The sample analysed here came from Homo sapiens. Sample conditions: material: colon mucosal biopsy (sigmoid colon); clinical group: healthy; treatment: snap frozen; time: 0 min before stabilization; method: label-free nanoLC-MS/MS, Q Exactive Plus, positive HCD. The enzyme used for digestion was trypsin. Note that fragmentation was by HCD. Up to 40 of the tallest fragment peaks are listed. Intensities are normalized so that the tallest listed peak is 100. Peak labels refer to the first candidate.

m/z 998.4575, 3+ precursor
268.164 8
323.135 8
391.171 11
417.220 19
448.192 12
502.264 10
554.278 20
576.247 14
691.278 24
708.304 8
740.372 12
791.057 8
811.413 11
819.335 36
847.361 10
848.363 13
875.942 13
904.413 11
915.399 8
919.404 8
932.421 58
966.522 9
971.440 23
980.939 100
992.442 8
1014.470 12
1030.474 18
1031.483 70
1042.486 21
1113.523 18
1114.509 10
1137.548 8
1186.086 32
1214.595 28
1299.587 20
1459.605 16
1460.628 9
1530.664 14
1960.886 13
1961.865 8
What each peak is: 268.164 internal PGL | 417.220 y4 | 502.264 internal PGLYA | 554.278 y5 | 740.372 y7 | 811.413 y8 | 847.361 y16^2 | 932.421 y18^2 | 971.440 y9 | 980.939 y19^2 | 992.442 p-H2O^3 | 1030.474 y20^2 | 1042.486 y10 | 1113.523 y11 | 1299.587 y13 | 1459.605 y14 | 1530.664 y15 | 1960.886 y19
Top hit: [+42.0106]-HVNGQDQIVPGLYAC[+57.0215]GEAAC[+57.0215]ASVHGANR
Est. probability: 90%
Formula: C124H193N41O42S2
Error: -5.4 ppm
Share of listed intensity explained: 53%
Backbone bonds with an ion: 14 of 27
Precursor neutral mass: 2992.351 Da